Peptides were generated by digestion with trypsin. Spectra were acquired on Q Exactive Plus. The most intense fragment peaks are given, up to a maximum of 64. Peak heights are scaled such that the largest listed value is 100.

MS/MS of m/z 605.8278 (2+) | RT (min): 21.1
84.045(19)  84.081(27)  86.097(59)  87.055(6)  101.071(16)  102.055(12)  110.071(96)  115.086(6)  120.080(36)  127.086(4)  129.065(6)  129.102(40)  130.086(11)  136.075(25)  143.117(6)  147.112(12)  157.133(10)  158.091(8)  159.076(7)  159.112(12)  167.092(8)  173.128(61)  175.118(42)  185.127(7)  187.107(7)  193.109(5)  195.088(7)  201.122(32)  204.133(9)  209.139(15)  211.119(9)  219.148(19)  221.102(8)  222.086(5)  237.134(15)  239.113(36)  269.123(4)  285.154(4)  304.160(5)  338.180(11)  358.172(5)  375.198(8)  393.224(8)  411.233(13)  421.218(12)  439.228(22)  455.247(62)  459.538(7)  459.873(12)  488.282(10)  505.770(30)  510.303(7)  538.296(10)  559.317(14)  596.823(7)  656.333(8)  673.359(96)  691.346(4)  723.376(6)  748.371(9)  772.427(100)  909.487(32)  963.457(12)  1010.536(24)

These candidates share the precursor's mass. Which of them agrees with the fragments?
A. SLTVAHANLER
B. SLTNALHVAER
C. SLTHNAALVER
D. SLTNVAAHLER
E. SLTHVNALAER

E (SLTHVNALAER). Looking at matched b and y ions, we get 7 for A, 8 for B, 9 for C, 7 for D and 15 for E.

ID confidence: 0.90
What each peak is:
84.045,imm. E-H2O
86.097,imm. L/I
87.055,imm. N
102.055,imm. E
110.071,imm. H
157.133,AL-CO internal
158.091,y1-NH3
173.128,a2
175.118,y1
185.127,AL internal
201.122,b2
209.139,HV-CO internal
211.119,TH-CO internal
221.102,TH-H2O internal
237.134,HV internal
239.113,TH internal
285.154,VNA internal
304.160,y2
338.180,THV internal
358.172,y3-NH3
375.198,y3
411.233,a4
421.218,b4-H2O
439.228,b4
455.247,y8++
488.282,y4
505.770,y9++
510.303,a5
538.296,b5
559.317,y5
596.823,prec-H2O++
656.333,y6-NH3
673.359,y6
723.376,b7
772.427,y7
909.487,y8
1010.536,y9